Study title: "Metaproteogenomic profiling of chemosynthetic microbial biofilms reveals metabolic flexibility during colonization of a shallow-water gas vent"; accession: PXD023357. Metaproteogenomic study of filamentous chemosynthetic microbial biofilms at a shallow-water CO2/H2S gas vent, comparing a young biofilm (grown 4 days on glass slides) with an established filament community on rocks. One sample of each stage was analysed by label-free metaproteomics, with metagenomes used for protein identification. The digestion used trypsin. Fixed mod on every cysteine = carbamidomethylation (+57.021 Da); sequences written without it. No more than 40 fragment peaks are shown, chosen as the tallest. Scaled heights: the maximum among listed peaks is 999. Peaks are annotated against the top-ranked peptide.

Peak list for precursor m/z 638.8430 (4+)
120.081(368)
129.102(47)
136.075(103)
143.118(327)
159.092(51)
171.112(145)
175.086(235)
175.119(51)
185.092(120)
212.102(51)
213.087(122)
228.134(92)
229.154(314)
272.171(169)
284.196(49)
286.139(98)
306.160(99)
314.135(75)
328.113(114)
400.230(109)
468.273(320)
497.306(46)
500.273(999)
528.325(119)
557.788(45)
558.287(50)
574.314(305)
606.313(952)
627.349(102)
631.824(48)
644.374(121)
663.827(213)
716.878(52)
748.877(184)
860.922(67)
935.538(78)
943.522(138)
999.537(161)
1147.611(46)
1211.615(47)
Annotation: 175.119 -> y1 | 272.171 -> y2 | 400.230 -> y3 | 528.325 -> y4 | 999.537 -> y8 | 500.273 -> y8^2 | 557.788 -> y9^2 | 1211.615 -> y10 | 606.313 -> y10^2 | 663.827 -> y11^2 | 748.877 -> y13^2 | 171.112 -> b2 | 284.196 -> b3 | 497.306 -> b5 | 644.374 -> b6 | 943.522 -> b9 | 935.538 -> y8-64 | 468.273 -> y8-64^2 | 574.314 -> y10-64^2 | 631.824 -> y11-64^2 | 716.878 -> y13-64^2 | 627.349 -> b6-17 | 143.118 -> a2 | 185.092 -> DP-28 internal | 212.102 -> PN internal | 213.087 -> DP internal | 228.134 -> GIG internal | 286.139 -> GID internal | 328.113 -> DPD internal | 120.081 -> imm(F) | 558.287 -> y9^2 M+1
Best match: IGLVNFLEGIGIDPDPNM(ox)IKQPR
Confidence in the match: almost certain
Modified residues: oxidation on M18
Chemical formula: C114H186N30O34S
Theoretical neutral mass: 2551.3468 Da
Precursor error: -1.5 ppm
Share of listed intensity explained: 85%
Backbone bonds with an ion: 14 of 22
Measured neutral mass: 2551.343 Da
Residues whose order the peaks leave open: I1-G2, V4-N5, L7-G9, G11-I12, P16-I19